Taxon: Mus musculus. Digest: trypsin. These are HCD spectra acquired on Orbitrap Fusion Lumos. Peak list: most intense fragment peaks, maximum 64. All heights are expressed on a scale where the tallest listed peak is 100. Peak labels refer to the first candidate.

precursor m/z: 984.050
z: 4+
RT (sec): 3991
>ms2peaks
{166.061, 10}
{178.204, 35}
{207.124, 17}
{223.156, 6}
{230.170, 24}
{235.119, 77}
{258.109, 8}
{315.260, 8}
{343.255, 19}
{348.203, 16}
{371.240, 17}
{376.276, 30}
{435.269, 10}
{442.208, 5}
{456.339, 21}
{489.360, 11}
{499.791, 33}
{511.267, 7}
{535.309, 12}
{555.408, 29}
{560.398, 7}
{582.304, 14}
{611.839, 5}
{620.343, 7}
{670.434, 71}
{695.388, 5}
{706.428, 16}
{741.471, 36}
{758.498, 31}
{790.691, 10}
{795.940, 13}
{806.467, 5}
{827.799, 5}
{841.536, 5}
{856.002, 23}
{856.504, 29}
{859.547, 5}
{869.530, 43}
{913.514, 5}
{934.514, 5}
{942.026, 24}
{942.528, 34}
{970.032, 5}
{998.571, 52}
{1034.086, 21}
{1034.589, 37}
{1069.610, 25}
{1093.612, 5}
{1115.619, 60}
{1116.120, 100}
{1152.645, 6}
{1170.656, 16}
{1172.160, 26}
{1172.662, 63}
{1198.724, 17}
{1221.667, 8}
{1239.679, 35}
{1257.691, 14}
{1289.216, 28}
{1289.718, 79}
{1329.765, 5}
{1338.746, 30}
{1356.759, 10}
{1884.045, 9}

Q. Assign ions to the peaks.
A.
376.276,y1
489.360,y2
560.398,y3
758.498,y5
859.547,y6
1198.724,y9
706.428,y11++
806.467,y13++
856.002,y14++
913.514,y15++
942.026,y16++
1034.086,y18++
1115.619,y19++
1172.160,y20++
1289.216,y22++
1338.746,y23++
343.255,b1
456.339,b2
555.408,b3
670.434,b4
741.471,b5
869.530,b6
998.571,b7
1069.610,b8
1170.656,b9
1257.691,b10
1356.759,b11
795.940,b13++
371.240,y5-NH3++
841.536,y6-H2O
1152.645,b9-H2O
1239.679,b10-H2O
315.260,a1
207.124,PH-CO internal
235.119,PH internal
258.109,QE internal
348.203,PHI internal
511.267,PHIY internal
582.304,PHIYA internal
695.388,PHIYAI internal
230.170,intact tag
856.504,y14++ isotope
942.528,y16++ isotope
1034.589,y18++ isotope
1116.120,y19++ isotope
1172.662,y20++ isotope
1289.718,y22++ isotope

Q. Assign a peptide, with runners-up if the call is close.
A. [TMT6plex]-IIVDAQEATSVPHIYAIGDVAEGRPELTPTAIK[TMT6plex] (confidence 99%)

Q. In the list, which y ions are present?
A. y1, y2, y3, y5, y6, y9, y11, y13, y14, y15, y16, y18, y19, y20, y22 and y23.

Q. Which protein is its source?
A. Thioredoxin reductase 2, mitochondrial (Txnrd2, Q9JLT4), residues 341 to 373.